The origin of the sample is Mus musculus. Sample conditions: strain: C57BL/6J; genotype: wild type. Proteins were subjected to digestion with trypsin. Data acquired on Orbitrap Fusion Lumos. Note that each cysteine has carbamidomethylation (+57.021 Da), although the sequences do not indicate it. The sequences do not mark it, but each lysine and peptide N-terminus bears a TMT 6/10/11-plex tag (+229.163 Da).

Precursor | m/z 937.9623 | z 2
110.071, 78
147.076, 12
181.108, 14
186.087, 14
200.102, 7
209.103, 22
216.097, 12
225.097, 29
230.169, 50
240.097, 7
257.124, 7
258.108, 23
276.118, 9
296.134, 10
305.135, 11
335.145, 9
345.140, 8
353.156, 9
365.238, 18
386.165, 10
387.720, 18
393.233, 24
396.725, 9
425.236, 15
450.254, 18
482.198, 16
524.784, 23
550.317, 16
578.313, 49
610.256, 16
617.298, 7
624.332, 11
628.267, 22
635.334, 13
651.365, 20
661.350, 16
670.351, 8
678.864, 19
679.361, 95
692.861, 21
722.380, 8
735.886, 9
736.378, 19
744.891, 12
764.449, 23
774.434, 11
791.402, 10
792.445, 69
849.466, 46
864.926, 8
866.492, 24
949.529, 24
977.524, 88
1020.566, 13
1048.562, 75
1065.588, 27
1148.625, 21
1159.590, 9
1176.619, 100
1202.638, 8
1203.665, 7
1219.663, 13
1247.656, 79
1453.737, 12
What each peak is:
  147.076 y1
  276.118 y2
  628.267 y5
  393.233 b1
  450.254 b2
  578.313 b3
  679.361 b4
  792.445 b5
  849.466 b6
  977.524 b7
  1048.562 b8
  1176.619 b9
  1247.656 b10
  692.861 b11 2+
  736.378 b12 2+
  864.926 b14 2+
  258.108 y2-H2O
  386.165 y3-H2O
  610.256 y5-H2O
  661.350 b4-H2O
  774.434 b5-H2O
  1159.590 b9-NH3
  1453.737 b12-H2O
  791.402 b13-H2O 2+
  365.238 a1
  550.317 a3
  651.365 a4
  764.449 a5
  949.529 a7
  1020.566 a8
  1148.625 a9
  1219.663 a10
  181.108 int AH-CO
  186.087 int GQ
  200.102 int QA
  209.103 int AH
  216.097 int SQ
  225.097 int HS
  257.124 int GQA
  296.134 int AHS
  335.145 int HSQ-H2O
  345.140 int SQE
  353.156 int HSQ
  482.198 int HSQE
  110.071 immonium H
  230.169 cleaved tag
Proposed peptide: YGQTLGQAQAHSQEQ
Conf.: secure, 99%
PTMs: only the fixed ones
Share of listed intensity explained: 84%
Bond coverage: 14 of 14
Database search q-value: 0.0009
Protein: Far upstream element (FUSE) binding protein 3 (Fubp3, A2AJ72)
Specificity: one end was not made by the enzyme